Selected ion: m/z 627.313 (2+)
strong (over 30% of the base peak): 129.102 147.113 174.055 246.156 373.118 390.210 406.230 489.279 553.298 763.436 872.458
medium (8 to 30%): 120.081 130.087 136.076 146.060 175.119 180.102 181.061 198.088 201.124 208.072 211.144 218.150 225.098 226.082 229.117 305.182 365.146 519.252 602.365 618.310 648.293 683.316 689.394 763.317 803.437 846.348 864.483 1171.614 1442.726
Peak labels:
147.11 → y(1)
218.15 → y(2)
305.18 → y(3)
406.23 → y(4)
553.30 → y(5)
763.44 → y(7)
864.48 → y(8)
129.10 → y(1)-18
130.09 → y(1)-17
201.12 → y(2)-17
225.10 → b(2)-18
226.08 → b(2)-17
373.12 → b(3)-17
683.32 → b(6)-18
618.31 → parent-18(2+)
120.08 → immonium F
Peptide candidates:
#1 QNM[Oxidation]TPLFTSAK | 0.98
PTMs: oxidation on M3
Bond coverage: 7 of 10
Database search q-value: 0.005
Neutral mass: 1252.611 Da
Order taken from the database: Q1-M3, P5-L6

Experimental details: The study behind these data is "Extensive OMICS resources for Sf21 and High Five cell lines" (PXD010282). The study covers Spodoptera frugiperda and Trichoplusia ni. Digestion of the proteins employed trypsin. Fragment m/z values are singly charged equivalents where a charge could be assigned, and as recorded otherwise.